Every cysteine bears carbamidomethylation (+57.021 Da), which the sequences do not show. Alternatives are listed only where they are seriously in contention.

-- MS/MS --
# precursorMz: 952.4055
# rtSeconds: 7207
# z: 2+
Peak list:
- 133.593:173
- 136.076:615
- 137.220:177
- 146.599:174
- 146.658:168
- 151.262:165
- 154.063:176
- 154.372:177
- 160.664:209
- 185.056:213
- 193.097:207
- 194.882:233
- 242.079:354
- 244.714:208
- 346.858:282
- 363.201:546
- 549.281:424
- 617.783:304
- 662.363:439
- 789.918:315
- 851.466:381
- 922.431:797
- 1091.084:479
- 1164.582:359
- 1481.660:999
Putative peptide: DSGYSDDEIMELWSTR (confidence 90%)
Mods: none
Formula: C80H118N20O32S
Precursor mass error: +1.2 ppm
Matched intensity: 46%
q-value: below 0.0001
Species: Mus musculus
Neutral mass: 1902.796 Da
Residues whose order the peaks leave open: D1-Y4, S5-D7, E8-E11, S14-R16
Fragment ions:
mz,ion
1481.660,y12
136.076,immonium Y
363.201,y3
662.363,y5
549.281,y4
1164.582,y9
242.079,b3-H2O
185.056,b2-H2O

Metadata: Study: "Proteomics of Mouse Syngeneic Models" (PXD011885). Material from Mus musculus was analysed. The sample: strain: A20; tumor type: B cell lymphoma; extract: membrane-enriched fraction. Proteins were proteolysed with trypsin. The spectra come from Q Exactive, and fragmentation was by HCD.